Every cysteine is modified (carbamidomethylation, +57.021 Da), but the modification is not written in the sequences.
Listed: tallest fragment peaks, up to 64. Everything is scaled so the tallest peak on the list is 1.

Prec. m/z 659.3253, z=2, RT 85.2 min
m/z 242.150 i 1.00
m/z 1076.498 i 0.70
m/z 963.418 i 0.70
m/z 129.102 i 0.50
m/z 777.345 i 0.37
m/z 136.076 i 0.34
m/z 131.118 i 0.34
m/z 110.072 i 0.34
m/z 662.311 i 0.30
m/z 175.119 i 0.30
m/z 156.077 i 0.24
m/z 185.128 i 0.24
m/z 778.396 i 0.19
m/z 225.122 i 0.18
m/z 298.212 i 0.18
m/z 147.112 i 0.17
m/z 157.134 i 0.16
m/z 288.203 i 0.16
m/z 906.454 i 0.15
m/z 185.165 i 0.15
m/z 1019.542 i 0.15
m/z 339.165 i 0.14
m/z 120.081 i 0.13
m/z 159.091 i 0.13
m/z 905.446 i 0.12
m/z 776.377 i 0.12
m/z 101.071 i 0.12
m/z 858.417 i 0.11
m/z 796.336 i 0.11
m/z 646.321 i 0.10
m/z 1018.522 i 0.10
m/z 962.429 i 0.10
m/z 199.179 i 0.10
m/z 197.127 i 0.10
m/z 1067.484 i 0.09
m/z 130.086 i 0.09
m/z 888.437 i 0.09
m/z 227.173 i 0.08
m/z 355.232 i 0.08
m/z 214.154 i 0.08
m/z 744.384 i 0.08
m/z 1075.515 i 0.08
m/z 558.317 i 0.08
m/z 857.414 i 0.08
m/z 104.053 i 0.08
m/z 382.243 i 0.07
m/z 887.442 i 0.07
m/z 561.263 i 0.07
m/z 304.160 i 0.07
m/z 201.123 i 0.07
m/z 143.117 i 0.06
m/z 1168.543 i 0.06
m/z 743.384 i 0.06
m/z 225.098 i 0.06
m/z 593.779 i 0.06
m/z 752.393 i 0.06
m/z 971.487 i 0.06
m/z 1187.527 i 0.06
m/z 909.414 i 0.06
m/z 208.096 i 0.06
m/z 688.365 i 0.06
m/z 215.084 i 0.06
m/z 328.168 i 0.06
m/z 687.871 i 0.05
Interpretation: LQIWDTAGEER
Confidence: firm
Could also be: none in contention
Monoisotopic mass: 1316.6361 Da | Source protein: small monomeric GTPase (Rab1a, Q3UB66) | Species: Mus musculus | Measured neutral mass: 1316.636 Da
Assigned peaks:
101.07: imm. Q
159.09: imm. W
175.12: y_1
214.15: a_2
225.12: b_2-NH3
242.15: b_2
304.16: y_2
355.23: b_3
561.26: y_5
593.78: y_10-H2O^2+
662.31: y_6
777.35: y_7
963.42: y_8
1076.50: y_9
1187.53: y_10-NH3

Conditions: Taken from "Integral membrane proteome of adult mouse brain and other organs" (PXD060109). Origin (species): Mus musculus. Digestion: trypsin.